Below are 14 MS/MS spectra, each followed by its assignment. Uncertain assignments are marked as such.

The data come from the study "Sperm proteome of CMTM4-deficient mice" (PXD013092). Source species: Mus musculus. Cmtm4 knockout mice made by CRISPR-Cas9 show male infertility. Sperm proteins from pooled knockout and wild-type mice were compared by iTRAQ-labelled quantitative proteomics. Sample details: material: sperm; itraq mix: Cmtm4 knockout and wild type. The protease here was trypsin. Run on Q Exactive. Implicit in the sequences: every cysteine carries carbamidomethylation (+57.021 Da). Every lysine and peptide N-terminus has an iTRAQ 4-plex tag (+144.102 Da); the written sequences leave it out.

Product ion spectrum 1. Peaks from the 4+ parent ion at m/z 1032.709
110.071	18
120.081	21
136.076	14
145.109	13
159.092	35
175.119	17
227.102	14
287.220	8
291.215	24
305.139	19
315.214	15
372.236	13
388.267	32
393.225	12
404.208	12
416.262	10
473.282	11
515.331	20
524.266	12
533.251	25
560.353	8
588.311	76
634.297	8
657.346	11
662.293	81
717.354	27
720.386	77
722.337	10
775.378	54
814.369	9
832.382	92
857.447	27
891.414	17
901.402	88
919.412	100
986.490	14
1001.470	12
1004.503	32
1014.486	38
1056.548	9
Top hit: CVEELPEWNFDGSSTFQSEGSNSNM[Oxidation]YLHPVAMFR via the M+2 peak (confidence 50%); else CVEELPEWN[Deamidated]FDGSSTFQSEGSNSNM[Oxidation]YLHPVAMFR via the M+1 peak (confidence 15%); else CVEELPEW[Oxidation]NFDGSSTFQSEGSNSNMYLHPVAMFR via the M+2 peak (confidence 5%); else CVEELPEWNFDGSSTFQSEGSNSN[Deamidated]M[Oxidation]YLHPVAMFR via the M+1 peak (confidence 5%)
Marked peaks, taking the likeliest candidate: 110.071: Imm-H; 120.081: Imm-F; 136.076: Imm-Y; 145.109: whole tag; 159.092: Imm-W; 175.119: y1; 305.139: b1; 404.208: b2; 524.266: y4; 533.251: b3; 634.297: a4; 662.293: b4; 720.386: y6; 775.378: b5; 857.447: y7; 1001.470: b7

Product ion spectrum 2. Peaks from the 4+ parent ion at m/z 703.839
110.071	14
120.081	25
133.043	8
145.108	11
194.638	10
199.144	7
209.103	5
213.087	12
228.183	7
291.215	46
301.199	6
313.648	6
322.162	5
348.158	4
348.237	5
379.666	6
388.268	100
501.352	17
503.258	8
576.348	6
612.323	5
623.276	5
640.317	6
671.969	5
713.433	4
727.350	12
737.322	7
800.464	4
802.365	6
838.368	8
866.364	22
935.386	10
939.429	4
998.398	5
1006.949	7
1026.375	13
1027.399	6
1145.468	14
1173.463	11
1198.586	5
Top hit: unassigned

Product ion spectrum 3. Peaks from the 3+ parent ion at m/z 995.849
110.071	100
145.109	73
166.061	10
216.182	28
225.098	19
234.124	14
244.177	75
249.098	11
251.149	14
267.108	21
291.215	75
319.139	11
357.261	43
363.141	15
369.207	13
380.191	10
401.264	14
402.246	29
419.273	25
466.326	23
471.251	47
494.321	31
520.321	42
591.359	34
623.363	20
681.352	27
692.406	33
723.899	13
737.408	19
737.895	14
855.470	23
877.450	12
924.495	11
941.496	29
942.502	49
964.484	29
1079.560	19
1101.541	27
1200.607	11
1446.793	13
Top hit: VIHENFGIVEGLMTTVHSYTATQK and a sodium ion in place of a proton (+21.982 Da), position not fixed by the fragments (confidence 90%)
Marked peaks: 110.071: Imm-H; 145.109: whole tag; 216.182: a1; 225.098: int HS; 244.177: b1; 249.098: int HE-18; 251.149: int IH; 267.108: int HE; 291.215: y1; 319.139: int NFG; 357.261: b2; 369.207: b5^2+; 380.191: int IHE; 401.264: y2-18; 402.246: y2-17; 419.273: y2; 466.326: a3; 471.251: b7^2+; 494.321: b3; 520.321: y3; 591.359: y4; 623.363: b4; 681.352: b11^2+; 692.406: y5; 737.408: b5; 737.895: b12^2+; 855.470: y6; 924.495: y7-18; 941.496: b7; 942.502: y7; 1079.560: y8

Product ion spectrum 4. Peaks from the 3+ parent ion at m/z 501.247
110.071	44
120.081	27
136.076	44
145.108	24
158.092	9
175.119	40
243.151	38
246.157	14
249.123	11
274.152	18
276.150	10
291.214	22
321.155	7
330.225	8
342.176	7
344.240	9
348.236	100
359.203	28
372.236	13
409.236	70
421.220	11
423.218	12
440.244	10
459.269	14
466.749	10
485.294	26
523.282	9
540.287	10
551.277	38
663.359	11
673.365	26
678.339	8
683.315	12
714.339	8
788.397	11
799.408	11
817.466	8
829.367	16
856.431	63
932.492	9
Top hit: MFQYDSTHGK (confidence 99%)
Bond coverage: 8 of 9 | Order taken from the database: S6-T7
Marked peaks: 110.071: Imm-H; 120.081: Imm-F; 136.076: Imm-Y; 145.108: whole tag; 243.151: y3^2+; 276.150: b1; 291.214: y1; 330.225: y2-18; 348.236: y2; 423.218: b2; 485.294: y3; 523.282: a3; 551.277: b3; 714.339: b4; 788.397: y6; 829.367: b5

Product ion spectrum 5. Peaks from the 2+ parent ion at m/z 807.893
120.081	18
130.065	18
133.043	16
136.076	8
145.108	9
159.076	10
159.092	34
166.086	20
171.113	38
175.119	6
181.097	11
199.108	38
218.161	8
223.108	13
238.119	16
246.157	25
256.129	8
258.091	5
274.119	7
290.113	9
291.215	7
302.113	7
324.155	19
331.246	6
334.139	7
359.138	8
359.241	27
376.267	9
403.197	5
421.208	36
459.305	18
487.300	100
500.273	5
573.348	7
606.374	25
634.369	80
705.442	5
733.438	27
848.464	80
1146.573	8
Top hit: TIQFVDWCPTGF (confidence 99%)
Bond coverage: 10 of 11 | Order taken from the database: W7-C8
Marked peaks: 120.081: Imm-F; 133.043: Imm-C(cam); 145.108: whole tag; 159.076: int TG; 159.092: Imm-W; 166.086: y1; 171.113: int PT-28; 181.097: int PT-18; 199.108: int PT; 218.161: a1; 223.108: y2; 238.119: int PTG-18; 246.157: b1; 256.129: int PTG; 258.091: int CP; 274.119: int DW-28; 302.113: int DW; 324.155: y3; 331.246: a2; 359.138: int CPT; 359.241: b2; 403.197: y4-18; 421.208: y4; 459.305: a3; 487.300: b3; 606.374: a4; 634.369: b4; 705.442: a5; 733.438: b5; 848.464: b6

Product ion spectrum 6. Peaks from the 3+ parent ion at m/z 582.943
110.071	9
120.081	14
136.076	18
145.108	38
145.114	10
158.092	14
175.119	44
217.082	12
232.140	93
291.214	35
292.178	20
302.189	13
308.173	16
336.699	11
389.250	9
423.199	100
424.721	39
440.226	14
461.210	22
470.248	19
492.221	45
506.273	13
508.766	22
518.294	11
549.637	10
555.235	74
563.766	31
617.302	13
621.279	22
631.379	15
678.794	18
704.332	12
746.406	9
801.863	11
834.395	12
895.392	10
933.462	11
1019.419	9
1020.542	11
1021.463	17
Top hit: FVN[Deamidated]DYDKDNDGR (confidence 99%)
Bond coverage: 8 of 11 | Order taken from the database: Y5-D6, K7-D8, N9-D10
Marked peaks: 120.081: Imm-F; 136.076: Imm-Y; 145.108: whole tag; 158.092: y1-17; 175.119: y1; 232.140: y2; 292.178: b1; 424.721: y6^2+; 461.210: y4; 506.273: b3; 563.766: y8^2+; 617.302: int DKDN; 621.279: y9^2+; 678.794: y10^2+

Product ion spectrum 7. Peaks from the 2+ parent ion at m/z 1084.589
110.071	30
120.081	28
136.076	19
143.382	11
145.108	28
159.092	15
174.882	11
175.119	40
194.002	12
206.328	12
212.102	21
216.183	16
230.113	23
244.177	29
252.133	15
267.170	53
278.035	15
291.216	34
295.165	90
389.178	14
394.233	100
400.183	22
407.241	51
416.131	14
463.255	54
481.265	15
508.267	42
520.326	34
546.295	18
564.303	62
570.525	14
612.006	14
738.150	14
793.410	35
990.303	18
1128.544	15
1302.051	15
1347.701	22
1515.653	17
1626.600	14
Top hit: VYIATQGPIVSTVADFWR via the M+1 peak (confidence 80%)
Marked peaks: 120.081: Imm-F; 136.076: Imm-Y; 145.108: whole tag; 159.092: Imm-W; 175.119: y1; 216.183: a1; 244.177: b1; 407.241: b2; 508.267: y3; 520.326: b3; 1347.701: y12

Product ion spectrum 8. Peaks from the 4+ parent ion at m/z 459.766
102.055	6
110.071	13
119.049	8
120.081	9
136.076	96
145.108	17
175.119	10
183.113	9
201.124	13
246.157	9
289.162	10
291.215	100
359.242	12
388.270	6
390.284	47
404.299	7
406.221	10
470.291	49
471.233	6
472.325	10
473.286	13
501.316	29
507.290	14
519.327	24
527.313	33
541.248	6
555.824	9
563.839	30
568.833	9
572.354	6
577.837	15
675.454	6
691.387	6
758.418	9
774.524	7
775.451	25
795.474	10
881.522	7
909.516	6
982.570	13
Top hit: TLIVRPDNTYEVK (confidence 99%)
Bond coverage: 9 of 12 | Order taken from the database: V4-D7
Marked peaks: 102.055: Imm-E; 136.076: Imm-Y; 145.108: whole tag; 246.157: b1; 291.215: y1; 359.242: b2; 390.284: y2; 470.291: b7^2+; 472.325: b3; 501.316: y3-18; 519.327: y3; 527.313: b8^2+; 568.833: b9-18^2+; 577.837: b9^2+

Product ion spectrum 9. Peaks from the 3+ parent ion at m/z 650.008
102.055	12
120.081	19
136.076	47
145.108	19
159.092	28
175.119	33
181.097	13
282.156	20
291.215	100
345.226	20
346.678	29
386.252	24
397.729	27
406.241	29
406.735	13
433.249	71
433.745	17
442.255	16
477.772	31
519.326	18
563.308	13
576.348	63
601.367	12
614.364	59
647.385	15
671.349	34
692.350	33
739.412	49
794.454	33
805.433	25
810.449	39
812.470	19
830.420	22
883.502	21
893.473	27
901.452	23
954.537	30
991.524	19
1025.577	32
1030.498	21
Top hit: RFDEILEASD[Dehydrated]GIMVAR (confidence 45%); else RFDEILEAS[Dehydrated]DGIMVAR (confidence 40%)
Marked peaks, taking the likeliest candidate: 102.055: Imm-E; 120.081: Imm-F; 145.108: whole tag; 175.119: y1; 282.156: b3^2+; 345.226: y3; 346.678: b4^2+; 563.308: b3; 692.350: b4; 805.433: b5; 830.420: y8; 901.452: y9; 1030.498: y10

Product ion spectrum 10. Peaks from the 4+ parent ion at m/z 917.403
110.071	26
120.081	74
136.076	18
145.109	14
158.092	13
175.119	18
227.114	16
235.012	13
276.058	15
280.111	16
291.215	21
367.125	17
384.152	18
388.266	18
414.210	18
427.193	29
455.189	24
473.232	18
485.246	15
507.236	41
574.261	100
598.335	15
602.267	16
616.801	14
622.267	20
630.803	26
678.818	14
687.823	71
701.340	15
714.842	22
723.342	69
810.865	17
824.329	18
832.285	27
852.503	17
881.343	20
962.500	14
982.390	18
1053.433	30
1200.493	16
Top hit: QTFTGHESDINAICFFPN[Deamidated]GNAFATGSDDATCR (confidence 75%); else QTFTGHESDINAICFFPNGN[Deamidated]AFATGSDDATCR (confidence 10%)
Marked peaks, taking the likeliest candidate: 110.071: Imm-H; 120.081: Imm-F; 145.109: whole tag; 158.092: y1-17; 175.119: y1; 384.152: int PN[Deamidated]GN; 455.189: int PN[Deamidated]GNA; 473.232: b7^2+; 507.236: y4; 574.261: b9^2+; 622.267: y5; 630.803: b10^2+; 678.818: b11-18^2+; 687.823: b11^2+; 723.342: b12^2+; 824.329: y7; 881.343: y8; 982.390: y9; 1053.433: y10; 1200.493: y11

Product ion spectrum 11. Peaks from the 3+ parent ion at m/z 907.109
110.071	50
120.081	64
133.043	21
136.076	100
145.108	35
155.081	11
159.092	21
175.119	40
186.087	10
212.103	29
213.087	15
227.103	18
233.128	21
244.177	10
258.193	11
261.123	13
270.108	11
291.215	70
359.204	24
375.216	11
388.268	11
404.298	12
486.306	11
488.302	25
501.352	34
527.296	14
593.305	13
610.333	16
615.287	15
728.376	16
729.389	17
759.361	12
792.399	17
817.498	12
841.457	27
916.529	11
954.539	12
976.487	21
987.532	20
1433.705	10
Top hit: VDPATYGQFYGGDSYIILYNYR (confidence 90%)
Bond coverage: 10 of 21 | Order taken from the database: P3-A4, T5-Q8, F9-Y10, G11-Y15, Y19-Y21
Marked peaks: 120.081: Imm-F; 136.076: Imm-Y; 145.108: whole tag; 175.119: y1; 186.087: int GQ; 213.087: int DP; 244.177: b1; 359.204: b2; 527.296: b4; 610.333: b5-18; 615.287: y4; 728.376: y5; 841.457: y6; 954.539: y7; 976.487: b8; 1433.705: y12

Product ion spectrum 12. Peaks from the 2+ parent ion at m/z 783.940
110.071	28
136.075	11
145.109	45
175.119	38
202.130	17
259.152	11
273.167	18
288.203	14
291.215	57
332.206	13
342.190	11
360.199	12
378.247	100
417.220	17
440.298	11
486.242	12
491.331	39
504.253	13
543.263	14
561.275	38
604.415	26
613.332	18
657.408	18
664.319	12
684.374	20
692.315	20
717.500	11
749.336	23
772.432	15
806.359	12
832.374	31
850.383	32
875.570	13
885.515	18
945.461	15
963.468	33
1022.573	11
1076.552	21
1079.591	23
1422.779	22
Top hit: GGTGSGMGTLLISK (confidence 99%)
Bond coverage: 13 of 13 | Order taken from the database: none
Marked peaks: 145.109: whole tag; 202.130: b1; 259.152: b2; 291.215: y1; 332.206: a3; 342.190: b3-18; 360.199: b3; 378.247: y2; 417.220: b4; 486.242: b5-18; 491.331: y3; 504.253: b5; 543.263: b6-18; 561.275: b6; 604.415: y4; 664.319: a7; 692.315: b7; 717.500: y5; 749.336: b8; 832.374: b9-18; 850.383: b9; 875.570: y7; 945.461: b10-18; 963.468: b10; 1076.552: b11

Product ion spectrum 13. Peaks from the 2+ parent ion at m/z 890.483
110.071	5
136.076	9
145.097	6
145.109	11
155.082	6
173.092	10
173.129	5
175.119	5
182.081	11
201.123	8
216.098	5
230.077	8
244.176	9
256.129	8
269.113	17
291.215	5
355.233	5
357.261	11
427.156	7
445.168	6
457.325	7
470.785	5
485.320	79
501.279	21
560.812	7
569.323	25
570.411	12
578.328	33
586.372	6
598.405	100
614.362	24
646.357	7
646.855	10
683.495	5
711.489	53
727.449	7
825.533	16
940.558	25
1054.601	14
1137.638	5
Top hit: VLQLINDNTATALSY (confidence 99%)
Bond coverage: 10 of 14 | Order taken from the database: T9-L13
Marked peaks: 136.076: Imm-Y; 145.097: int TA-28; 145.109: whole tag; 155.082: int TA-18; 173.092: int TA; 173.129: int LS-28; 182.081: y1; 201.123: int LS; 216.098: int NT; 230.077: int ND; 244.176: b1; 269.113: y2; 355.233: int LQL; 357.261: b2; 445.168: int NDNT; 457.325: a3; 485.320: b3; 570.411: a4; 598.405: b4; 683.495: a5; 711.489: b5; 825.533: b6; 940.558: b7; 1054.601: b8; 1137.638: b9-18

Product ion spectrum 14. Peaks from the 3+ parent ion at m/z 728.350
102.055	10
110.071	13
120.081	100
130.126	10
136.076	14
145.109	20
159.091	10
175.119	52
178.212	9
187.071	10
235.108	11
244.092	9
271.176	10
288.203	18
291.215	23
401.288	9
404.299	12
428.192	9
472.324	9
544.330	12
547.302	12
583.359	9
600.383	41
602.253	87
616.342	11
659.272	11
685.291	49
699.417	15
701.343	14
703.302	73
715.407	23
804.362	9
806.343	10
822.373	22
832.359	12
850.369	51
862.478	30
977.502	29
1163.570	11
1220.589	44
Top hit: STN[Ammonia-loss]GDTFLGGEDFDQALLR (confidence 70%)
Marked peaks: 102.055: Imm-E; 120.081: Imm-F; 145.109: whole tag; 175.119: y1; 187.071: int GE; 244.092: int DQ; 271.176: y2-17; 288.203: y2; 401.288: y3; 472.324: y4; 583.359: y5-17; 600.383: y5; 602.253: b5; 685.291: b6-18; 703.302: b6; 715.407: y6; 822.373: a7; 832.359: b7-18; 850.369: b7; 862.478: y7; 977.502: y8; 1163.570: y10; 1220.589: y11